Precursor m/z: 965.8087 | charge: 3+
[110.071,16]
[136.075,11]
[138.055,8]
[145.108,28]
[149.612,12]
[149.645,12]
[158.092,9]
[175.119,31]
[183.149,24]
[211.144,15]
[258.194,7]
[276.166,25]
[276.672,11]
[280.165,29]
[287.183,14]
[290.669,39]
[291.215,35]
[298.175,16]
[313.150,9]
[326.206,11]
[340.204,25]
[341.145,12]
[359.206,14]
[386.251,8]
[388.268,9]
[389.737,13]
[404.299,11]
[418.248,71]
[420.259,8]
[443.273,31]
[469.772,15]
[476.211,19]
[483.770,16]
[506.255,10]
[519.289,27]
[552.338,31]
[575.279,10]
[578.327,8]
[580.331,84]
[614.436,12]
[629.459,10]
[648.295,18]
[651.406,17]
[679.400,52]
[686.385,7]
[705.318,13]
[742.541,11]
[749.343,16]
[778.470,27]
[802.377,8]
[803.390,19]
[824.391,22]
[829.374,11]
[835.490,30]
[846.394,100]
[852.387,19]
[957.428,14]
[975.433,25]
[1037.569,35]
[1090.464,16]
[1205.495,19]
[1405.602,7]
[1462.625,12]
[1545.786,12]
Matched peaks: 175.12 = y1 | 276.17 = y2 | 506.26 = y4 | 749.34 = y7 | 846.39 = y8 | 975.43 = y9 | 1090.46 = y10 | 1205.50 = y11 | 1405.60 = y13 | 1462.63 = y14 | 258.19 = b1 | 443.27 = b3 | 580.33 = b4 | 290.67 = b4^2+ | 679.40 = b5 | 340.20 = b5^2+ | 778.47 = b6 | 389.74 = b6^2+ | 835.49 = b7 | 418.25 = b7^2+ | 483.77 = b8^2+ | 1037.57 = b9 | 519.29 = b9^2+ | 158.09 = y1-17 | 829.37 = y8-17 | 957.43 = y9-18 | 552.34 = a4 | 651.41 = a5 | 183.15 = internal-PL-28 | 211.14 = internal-PL | 280.17 = internal-PLS-18 | 298.18 = internal-PLS | 341.15 = internal-EPGG | 110.07 = H immonium | 145.11 = cleaved tag
Call: [+144.1021]-LGQHVVGMAPLSVGSLDDEPGGETETR, probability 99%
PTMs: an iTRAQ 4-plex tag on the N-terminus
Chemical formula: C119[13C]3H199N34[15N]O44S
Theoretical neutral mass: 2894.4202 Da
Error: -5.5 ppm
Matched intensity: 71%
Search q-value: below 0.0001
Source protein: Elongation factor Ts, mitochondrial (Tsfm, Q9CZR8)
Order taken from the database: G2-Q3, P10-V13, S15-L16, G21-E23, T24-E25

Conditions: In terms of species, the sample is from Mus musculus. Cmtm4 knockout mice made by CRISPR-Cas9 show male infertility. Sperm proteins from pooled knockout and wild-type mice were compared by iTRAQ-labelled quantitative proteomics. Experimental condition: material: sperm; itraq mix: Cmtm4 knockout and wild type. The peptides come from proteins digested with trypsin. Spectra were acquired on Q Exactive.